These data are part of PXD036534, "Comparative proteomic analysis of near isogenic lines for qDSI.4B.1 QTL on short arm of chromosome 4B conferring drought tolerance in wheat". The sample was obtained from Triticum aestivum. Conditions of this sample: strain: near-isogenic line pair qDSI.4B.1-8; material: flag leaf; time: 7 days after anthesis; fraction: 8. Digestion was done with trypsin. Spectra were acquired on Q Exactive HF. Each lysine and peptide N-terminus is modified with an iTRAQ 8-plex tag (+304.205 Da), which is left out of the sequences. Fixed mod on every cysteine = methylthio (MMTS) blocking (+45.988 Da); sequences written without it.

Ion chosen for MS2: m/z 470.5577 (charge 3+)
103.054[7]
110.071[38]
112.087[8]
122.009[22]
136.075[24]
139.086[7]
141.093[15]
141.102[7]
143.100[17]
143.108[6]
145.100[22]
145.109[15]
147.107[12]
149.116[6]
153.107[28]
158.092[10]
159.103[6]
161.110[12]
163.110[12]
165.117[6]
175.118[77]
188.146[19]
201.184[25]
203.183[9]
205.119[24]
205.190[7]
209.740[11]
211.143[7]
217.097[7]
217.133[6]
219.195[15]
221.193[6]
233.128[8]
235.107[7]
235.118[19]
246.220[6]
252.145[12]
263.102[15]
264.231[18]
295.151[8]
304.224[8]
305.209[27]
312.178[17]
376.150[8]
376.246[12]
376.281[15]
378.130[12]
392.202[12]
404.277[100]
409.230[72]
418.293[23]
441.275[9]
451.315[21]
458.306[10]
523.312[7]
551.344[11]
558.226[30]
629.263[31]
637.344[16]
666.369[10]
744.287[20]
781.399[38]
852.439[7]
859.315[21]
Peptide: VFDDACPHR (0.99)
Modified residues: only the fixed ones
Molecular formula: C53[13C]7H92N17[15N]O17S2
Monoisotopic mass: 1408.6534 Da
Error: -1.5 ppm
Explained intensity: 56%
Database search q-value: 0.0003
Assigned peaks:
110.071 → immonium H
112.087 → immonium R-17
158.092 → y1-17
175.118 → y1
205.119 → y3^2
235.107 → internal FD-28
235.118 → internal PH
263.102 → internal FD
295.151 → y2-17
305.209 → whole tag
312.178 → y2
376.281 → a1
378.130 → internal FDD
392.202 → y3-17
404.277 → b1
409.230 → y3
551.344 → b2
558.226 → y4
629.263 → y5
666.369 → b3
744.287 → y6
781.399 → b4
852.439 → b5
859.315 → y7